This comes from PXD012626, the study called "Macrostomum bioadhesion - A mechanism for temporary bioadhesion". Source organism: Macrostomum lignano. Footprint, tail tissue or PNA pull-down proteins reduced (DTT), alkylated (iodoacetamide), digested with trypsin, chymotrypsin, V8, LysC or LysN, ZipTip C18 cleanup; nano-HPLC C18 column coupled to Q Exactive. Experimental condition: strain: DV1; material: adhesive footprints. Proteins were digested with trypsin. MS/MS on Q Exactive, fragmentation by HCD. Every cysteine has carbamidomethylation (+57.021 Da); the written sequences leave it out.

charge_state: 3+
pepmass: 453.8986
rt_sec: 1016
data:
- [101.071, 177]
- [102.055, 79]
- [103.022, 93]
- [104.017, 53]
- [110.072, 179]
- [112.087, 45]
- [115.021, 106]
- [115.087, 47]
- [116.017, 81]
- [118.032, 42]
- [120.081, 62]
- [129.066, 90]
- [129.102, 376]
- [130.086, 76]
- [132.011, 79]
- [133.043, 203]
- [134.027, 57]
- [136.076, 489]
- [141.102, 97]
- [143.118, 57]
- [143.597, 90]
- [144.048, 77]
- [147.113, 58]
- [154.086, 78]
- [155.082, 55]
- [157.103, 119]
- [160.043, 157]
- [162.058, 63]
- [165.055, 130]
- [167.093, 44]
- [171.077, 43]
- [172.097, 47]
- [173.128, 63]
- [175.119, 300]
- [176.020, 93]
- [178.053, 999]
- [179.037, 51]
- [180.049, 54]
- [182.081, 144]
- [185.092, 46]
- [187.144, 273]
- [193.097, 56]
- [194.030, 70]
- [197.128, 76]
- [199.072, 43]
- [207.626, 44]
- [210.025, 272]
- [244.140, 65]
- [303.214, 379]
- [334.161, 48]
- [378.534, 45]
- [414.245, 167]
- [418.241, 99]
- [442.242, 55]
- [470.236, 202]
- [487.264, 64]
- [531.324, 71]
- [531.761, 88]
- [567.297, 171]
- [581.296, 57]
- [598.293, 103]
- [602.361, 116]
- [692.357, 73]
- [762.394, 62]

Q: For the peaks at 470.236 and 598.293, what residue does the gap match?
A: Spacing 128.057 -> glutamine (Q), residue mass 128.059.

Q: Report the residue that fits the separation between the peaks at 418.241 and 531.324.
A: The difference is 113.083, which corresponds to leucine or isoleucine (L/I), residue mass 113.084.

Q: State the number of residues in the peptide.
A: Residue count: 11.

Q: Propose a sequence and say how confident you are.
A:
  RSPEQCAIDKR (confidence 99%)

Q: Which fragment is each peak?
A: 101.071: immonium Q | 102.055: immonium E | 112.087: immonium R-NH3 | 133.043: immonium C(cam) | 143.597: y2-NH3++ | 175.119: y1 | 244.140: b2 | 303.214: y2 | 418.241: y3 | 442.242: a4 | 470.236: b4 | 531.324: y4 | 598.293: b5 | 602.361: y5 | 762.394: y6

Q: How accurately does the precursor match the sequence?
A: Theory gives m/z 453.8981; the error is then +1.1 ppm.

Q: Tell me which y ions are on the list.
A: y1, y2, y3, y4, y5 and y6.

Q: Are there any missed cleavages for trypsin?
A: 2: after R1 and K10.

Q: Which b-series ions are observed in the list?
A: b2, b4 and b5.